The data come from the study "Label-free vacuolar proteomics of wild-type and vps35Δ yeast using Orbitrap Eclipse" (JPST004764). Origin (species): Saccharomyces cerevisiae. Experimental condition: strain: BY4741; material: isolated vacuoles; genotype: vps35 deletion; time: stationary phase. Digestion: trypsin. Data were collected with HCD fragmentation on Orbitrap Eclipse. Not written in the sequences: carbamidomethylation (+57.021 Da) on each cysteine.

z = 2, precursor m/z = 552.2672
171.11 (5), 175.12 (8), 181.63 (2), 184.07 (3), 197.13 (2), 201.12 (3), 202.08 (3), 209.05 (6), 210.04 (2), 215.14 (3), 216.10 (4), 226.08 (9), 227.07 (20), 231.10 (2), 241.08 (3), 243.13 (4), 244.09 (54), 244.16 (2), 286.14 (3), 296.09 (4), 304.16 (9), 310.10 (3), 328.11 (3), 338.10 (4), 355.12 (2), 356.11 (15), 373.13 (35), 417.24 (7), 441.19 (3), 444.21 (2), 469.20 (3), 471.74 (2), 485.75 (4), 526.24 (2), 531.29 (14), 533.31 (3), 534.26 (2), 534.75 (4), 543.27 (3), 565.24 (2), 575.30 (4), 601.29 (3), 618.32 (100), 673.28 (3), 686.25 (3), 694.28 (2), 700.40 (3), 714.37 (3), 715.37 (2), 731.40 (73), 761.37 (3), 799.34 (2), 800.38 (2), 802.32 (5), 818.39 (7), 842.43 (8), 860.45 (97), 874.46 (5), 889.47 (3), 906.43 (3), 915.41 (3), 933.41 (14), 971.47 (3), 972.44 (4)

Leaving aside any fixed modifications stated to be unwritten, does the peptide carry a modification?
No modifications to list.

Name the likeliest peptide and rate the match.
DQEISNIER
How sure: 0.99

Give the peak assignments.
175.12: y1, 184.07: int SN-H2O, 201.12: int IS, 202.08: int SN, 215.14: int EI-CO, 216.10: a2, 226.08: b2-H2O, 227.07: b2-NH3, 243.13: int EI, 244.09: b2, 304.16: y2, 355.12: b3-H2O, 356.11: b3-NH3, 373.13: b3, 417.24: y3, 444.21: int EISN, 469.20: b4-NH3, 485.75: y8-H2O++, 531.29: y4, 543.27: parent-H2O++, 601.29: y5-NH3, 618.32: y5, 714.37: y6-NH3, 731.40: y6, 800.38: b7, 842.43: y7-H2O, 860.45: y7, 971.47: y8-NH3

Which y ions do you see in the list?
y1, y2, y3, y4, y5, y6 and y7.

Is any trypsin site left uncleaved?
No missed sites.

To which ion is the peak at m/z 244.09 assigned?
m/z: 244.09 | Ion: b2 | Description: the first 2 residues (DQ), charge 1+